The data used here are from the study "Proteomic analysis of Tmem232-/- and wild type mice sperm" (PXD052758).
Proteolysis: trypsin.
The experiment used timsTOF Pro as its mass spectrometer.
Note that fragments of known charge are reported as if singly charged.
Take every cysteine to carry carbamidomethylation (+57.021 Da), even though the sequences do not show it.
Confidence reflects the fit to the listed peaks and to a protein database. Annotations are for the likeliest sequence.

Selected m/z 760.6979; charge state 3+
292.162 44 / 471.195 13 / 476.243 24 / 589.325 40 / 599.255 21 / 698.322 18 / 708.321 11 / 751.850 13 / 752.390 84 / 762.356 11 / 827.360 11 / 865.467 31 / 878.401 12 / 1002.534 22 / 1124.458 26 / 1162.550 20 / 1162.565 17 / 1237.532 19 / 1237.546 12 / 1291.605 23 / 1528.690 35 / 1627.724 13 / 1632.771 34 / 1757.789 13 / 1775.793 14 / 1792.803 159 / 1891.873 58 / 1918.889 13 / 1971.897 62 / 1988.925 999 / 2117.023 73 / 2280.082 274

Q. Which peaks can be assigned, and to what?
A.
476.243 → y4
589.325 → y5 +L
752.390 → y6 +Y
865.467 → y7 +L
1002.534 → y8 +H
1162.565 → y9 +C
1291.605 → y10 +E
1632.771 → y13 +NQV
1792.803 → y14 +C
1891.873 → y15 +V
1988.925 → y16 +P
2117.023 → y17 +K
292.162 → b2 +YK
762.356 → b6
1528.690 → b12
1918.889 → b15 +YLN
1775.793 → y14-NH3
1971.897 → y16-NH3
2280.082 → parent
599.255 → int(PVCNQ)
698.322 → int(PVCNQV)

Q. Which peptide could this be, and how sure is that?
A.
#1 YKPVCNQVECHLYLNQSK (prob. 99%)